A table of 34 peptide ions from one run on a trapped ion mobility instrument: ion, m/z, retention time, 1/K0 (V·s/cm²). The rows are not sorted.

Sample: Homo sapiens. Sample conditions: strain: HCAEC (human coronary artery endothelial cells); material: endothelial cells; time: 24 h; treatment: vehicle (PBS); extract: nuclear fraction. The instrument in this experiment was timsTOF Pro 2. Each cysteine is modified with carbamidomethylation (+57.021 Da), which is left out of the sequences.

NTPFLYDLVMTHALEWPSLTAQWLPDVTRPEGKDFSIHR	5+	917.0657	52.5	1.063
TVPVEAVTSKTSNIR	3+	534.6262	18.5	0.872
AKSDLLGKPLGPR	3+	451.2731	14.4	0.767
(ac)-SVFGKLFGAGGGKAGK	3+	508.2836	36.6	0.825
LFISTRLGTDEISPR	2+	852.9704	32.6	1.138
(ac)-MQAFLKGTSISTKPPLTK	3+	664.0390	40.3	0.947
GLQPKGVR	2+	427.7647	8.0	0.833
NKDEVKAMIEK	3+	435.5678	10.0	0.771
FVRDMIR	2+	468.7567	13.5	0.832
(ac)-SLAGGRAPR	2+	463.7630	10.6	0.856
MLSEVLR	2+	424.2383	21.0	0.778
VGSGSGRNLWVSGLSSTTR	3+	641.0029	24.6	0.939
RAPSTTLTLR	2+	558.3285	13.0	0.882
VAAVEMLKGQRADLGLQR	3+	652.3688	26.4	0.880
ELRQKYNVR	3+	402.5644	7.9	0.754
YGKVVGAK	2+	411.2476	7.5	0.790
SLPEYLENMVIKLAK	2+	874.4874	50.7	1.161
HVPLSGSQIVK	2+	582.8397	14.2	0.908
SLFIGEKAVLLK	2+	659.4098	33.6	1.017
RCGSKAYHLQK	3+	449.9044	7.2	0.815
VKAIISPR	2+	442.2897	10.8	0.820
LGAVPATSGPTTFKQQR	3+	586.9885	17.6	0.819
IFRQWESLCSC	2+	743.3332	30.0	0.970
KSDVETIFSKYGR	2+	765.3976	21.5	1.010
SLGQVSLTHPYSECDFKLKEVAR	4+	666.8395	29.2	0.885
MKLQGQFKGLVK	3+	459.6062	18.6	0.781
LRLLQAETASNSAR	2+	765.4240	16.8	1.041
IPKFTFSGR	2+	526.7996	21.4	0.846
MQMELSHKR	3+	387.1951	8.3	0.717
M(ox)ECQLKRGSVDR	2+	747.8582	13.7	1.060
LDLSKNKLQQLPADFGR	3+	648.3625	30.1	0.903
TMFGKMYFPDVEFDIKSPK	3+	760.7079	44.0	1.027
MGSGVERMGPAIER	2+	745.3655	16.2	1.001
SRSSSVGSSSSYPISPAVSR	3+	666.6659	16.9	0.864